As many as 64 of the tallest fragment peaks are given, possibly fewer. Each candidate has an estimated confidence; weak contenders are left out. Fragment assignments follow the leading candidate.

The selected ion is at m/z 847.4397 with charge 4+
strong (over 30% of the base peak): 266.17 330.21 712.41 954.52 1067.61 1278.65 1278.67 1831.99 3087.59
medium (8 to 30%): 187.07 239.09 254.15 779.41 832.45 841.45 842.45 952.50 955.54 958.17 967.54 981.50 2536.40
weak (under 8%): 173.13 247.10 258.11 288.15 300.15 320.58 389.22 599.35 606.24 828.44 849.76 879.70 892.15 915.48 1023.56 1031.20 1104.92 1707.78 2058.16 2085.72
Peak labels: 712.41 y7 | 841.45 y8 +E | 954.52 y9 +I | 1067.61 y10 +L | 1831.99 y17 | 1023.56 y19²⁺ +LT | 958.17 y26³⁺ | 3087.59 y28 +SQ | 187.07 b2 +EG | 300.15 b3 +I | 258.11 internal QE
Leading candidate: EGISQEALHTQM[Oxidation]LTAVQEISHLIEPLANAAR, strong
PTMs: oxidation on M12 | Chemical formula: C145H240N42O49S | Monoisotopic mass: 3385.7300 Da | Explained intensity: 45% | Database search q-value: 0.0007 | Protein: Talin-1 (TLN1, Q9Y490) | Precursor neutral mass: 3385.730 Da

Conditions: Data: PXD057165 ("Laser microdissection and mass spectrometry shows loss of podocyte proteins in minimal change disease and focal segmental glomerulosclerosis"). In terms of species, the sample is from Homo sapiens. Conditions of this sample: material: kidney glomeruli (laser-microdissected, FFPE biopsy); clinical group: membranous nephropathy. Proteins were cut into peptides with trypsin. The instrument used was Q Exactive.